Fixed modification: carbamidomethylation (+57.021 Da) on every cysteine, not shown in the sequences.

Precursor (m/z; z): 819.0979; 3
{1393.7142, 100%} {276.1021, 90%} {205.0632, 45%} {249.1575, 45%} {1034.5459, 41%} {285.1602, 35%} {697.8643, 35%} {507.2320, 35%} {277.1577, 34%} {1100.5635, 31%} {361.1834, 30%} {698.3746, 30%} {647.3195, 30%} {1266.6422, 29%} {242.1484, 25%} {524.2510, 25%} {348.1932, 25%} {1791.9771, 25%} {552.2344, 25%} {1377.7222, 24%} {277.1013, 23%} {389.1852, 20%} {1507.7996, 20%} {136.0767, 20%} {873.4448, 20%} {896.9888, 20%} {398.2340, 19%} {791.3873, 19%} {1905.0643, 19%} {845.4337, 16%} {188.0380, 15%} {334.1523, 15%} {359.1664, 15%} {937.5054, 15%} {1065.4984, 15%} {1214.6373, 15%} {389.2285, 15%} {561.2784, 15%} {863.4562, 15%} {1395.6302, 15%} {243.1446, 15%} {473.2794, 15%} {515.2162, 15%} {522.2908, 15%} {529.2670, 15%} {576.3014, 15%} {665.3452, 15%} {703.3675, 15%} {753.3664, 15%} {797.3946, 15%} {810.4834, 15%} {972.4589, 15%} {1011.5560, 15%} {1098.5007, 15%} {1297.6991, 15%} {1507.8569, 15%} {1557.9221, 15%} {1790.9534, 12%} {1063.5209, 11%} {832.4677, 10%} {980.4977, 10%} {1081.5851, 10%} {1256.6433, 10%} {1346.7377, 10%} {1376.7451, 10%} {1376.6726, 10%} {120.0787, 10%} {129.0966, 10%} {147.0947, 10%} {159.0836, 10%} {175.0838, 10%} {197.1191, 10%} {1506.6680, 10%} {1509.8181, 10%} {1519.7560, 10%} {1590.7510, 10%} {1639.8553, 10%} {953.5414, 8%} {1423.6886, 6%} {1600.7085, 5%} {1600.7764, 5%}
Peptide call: GM[Oxidation]ALYIQGVIPTNAGRFEINFK, very likely
Elemental formula: C112H175N29O31S; Theoretical neutral mass: 2454.2730 Da; Matched intensity: 27%; Backbone bonds with an ion: 6 of 21; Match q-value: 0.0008; Precursor neutral mass: 2454.272 Da
Fragment ions:
120.08 imm F
136.08 imm Y
205.06 b2
276.10 b3
277.16 y2-NH3
348.19 int(ALY)
389.19 b4
647.32 b6-H2O
665.35 b6
1081.59 y9
1376.67 y12-NH3
1393.71 y12
1790.95 y16

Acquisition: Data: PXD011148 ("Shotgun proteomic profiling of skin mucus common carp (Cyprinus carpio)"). The sample originates from Cyprinus carpio. The sample: material: skin mucus; treatment: non-exposed control; group: non-exposed control. The proteins underwent trypsin digestion. MS instrument: TripleTOF 5600.